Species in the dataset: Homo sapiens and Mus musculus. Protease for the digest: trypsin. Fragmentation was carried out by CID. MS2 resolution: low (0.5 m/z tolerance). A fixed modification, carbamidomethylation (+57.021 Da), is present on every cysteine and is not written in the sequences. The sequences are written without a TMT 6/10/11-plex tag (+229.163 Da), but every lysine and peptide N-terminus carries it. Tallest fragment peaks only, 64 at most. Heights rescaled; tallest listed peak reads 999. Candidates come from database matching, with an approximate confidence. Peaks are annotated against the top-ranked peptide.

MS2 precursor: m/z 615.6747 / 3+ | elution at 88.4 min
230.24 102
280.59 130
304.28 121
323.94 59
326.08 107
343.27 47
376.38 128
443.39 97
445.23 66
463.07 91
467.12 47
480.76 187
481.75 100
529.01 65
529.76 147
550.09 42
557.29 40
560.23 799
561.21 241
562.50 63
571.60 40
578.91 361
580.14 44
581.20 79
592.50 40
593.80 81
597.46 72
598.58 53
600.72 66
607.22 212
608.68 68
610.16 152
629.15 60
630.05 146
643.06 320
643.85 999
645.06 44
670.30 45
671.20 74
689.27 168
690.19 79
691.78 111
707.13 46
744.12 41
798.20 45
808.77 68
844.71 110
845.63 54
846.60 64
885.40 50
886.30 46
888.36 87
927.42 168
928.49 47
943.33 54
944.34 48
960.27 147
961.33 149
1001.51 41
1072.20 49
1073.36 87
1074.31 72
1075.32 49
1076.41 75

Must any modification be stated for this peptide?
No, none.

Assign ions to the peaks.
y3	560.23
b8^2	578.91
b9^2	643.06
y3 13C	561.21
b6^2	480.76
y4	689.27
b7^2	529.76
b6	960.27
y3^2	280.59
y1	376.38
b10^2	691.78
y6^2	443.39
y2	463.07
y4 13C	690.19
y4-H2O	671.20
y6	885.40

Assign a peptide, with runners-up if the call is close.
  RMEWGAPVEPSK (99%)

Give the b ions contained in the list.
b6, b7, b8, b9 and b10.

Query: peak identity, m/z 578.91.
Peak m/z 578.91 -> b8^2: the first 8 residues (RMEWGAPV), charge 2+.

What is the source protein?
Eukaryotic peptide chain release factor GTP-binding subunit ERF3B (Gspt2, Q149F3, Mus musculus), residues 109 to 120.

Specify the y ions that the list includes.
y1, y2, y3, y4 and y6.